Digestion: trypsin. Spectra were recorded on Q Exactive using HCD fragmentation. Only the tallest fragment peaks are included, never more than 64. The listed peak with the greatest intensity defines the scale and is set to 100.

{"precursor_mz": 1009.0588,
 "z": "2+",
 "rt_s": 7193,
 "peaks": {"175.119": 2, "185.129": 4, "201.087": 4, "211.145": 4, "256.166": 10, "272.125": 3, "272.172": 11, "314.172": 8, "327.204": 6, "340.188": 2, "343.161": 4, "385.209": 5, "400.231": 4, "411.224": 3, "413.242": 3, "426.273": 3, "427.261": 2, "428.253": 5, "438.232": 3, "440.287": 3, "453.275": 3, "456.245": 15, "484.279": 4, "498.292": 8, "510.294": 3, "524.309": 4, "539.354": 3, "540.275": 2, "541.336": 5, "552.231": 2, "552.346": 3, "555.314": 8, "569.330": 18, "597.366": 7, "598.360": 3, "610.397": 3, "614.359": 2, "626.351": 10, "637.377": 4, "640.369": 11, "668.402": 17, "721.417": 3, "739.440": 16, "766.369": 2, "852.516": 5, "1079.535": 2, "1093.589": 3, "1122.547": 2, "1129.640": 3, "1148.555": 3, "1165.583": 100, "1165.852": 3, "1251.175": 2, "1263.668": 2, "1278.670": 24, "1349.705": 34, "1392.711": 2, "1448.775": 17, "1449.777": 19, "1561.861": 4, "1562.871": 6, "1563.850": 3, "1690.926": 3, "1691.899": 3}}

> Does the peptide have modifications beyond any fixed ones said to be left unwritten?
Yes, as follows: carbamidomethylation on C11.

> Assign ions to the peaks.
mz,ion
175.119,y1 +R
272.172,y2 +P
400.231,y3 +Q
614.359,y5 +TL
1165.583,y9
1278.670,y10 +L
1349.705,y11 +A
1448.775,y12 +V
1561.861,y13 +L
256.166,b3 +AAL
327.204,b4 +A
456.245,b5 +E
569.330,b6 +L
668.402,b7 +V
739.440,b8 +A
852.516,b9 +L
1148.555,y9-NH3
438.232,b5-H2O
428.253,a5
541.336,a6
185.129,internal AL
201.087,internal AE
211.145,internal LP
314.172,internal LAE
385.209,internal ALAE
413.242,internal AELV
552.231,internal PC[Carbamidomethyl]FF
1449.777,y12 13C
1562.871,y13 13C

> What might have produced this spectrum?
AALAELVALPC[Carbamidomethyl]FFTLQPR, probability 99%

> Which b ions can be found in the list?
b3, b4, b5, b6, b7, b8 and b9.

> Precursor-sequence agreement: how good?
Theory gives m/z 1009.0506; the error is then +8.1 ppm.

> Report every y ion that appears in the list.
y1, y2, y3, y5, y9, y10, y11, y12 and y13.